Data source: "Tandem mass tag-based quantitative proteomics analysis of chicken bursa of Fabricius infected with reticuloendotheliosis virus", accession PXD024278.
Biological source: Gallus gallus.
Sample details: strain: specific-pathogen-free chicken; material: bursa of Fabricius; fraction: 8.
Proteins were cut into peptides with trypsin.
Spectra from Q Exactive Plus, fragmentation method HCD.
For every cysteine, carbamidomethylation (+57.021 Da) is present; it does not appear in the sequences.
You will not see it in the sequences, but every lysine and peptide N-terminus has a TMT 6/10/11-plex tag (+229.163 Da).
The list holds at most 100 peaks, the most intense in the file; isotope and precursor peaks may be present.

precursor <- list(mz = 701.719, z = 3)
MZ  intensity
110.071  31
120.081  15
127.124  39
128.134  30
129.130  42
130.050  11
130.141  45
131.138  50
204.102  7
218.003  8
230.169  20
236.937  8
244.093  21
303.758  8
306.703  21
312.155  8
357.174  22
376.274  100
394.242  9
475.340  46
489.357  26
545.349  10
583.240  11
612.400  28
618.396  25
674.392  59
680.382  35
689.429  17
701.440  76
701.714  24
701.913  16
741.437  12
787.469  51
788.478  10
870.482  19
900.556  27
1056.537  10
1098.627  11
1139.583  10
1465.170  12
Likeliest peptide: TLTELIM(+15.99)DAEEHVK
Confidence: 99%
Next best: n/a
Formula: C86[13C]8H157N19[15N]2O30S; Theoretical neutral mass: 2102.1335 Da; Share of listed intensity explained: 70%; Bonds covered: 10 of 13; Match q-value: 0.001; Protein: Nucleolar transcription factor 1 (UBTF, A0A8V1A889); Protein's organism: Gallus gallus; Measured neutral mass: 2102.135 Da
Ion assignments:
110.07	H immonium
127.12	tag reporter
128.13	tag reporter
129.13	tag reporter
130.14	tag reporter
131.14	tag reporter
230.17	intact tag
306.70	y3++
376.27	y1
475.34	y2
545.35	b3
612.40	y3
674.39	b4
680.38	prec-CH4SO+++
701.71	prec+++
741.44	y4
787.47	b5
788.48	b5 iso1
870.48	y5
900.56	b6
1056.54	y7
1139.58	y8-CH4SO